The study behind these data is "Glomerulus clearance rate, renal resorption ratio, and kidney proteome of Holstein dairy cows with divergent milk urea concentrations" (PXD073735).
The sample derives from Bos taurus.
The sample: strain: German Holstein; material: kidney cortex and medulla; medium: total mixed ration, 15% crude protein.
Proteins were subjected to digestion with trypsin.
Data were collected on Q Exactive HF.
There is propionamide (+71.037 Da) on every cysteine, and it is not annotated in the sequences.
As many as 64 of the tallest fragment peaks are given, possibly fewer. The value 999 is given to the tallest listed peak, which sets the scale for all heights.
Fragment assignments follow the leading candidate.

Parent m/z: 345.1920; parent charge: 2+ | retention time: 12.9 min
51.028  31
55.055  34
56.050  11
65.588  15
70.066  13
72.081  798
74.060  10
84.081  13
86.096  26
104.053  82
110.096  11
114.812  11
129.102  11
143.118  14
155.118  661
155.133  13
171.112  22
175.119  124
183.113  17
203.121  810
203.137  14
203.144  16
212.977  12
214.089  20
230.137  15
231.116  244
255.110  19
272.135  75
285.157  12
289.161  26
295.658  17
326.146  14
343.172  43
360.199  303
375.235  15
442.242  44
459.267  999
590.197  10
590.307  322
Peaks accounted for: 459.267 is y5 | 203.121 is a2 | 72.081 is immonium V | 590.307 is y6 | 231.116 is b2 | 175.119 is y1 | 104.053 is immonium M | 442.242 is y5-NH3 | 295.658 is y6^2 | 230.137 is y5^2 | 285.157 is internal AAAA
Plausible peptides: {"VMAAAAR": "60%", "none of these": "40%"}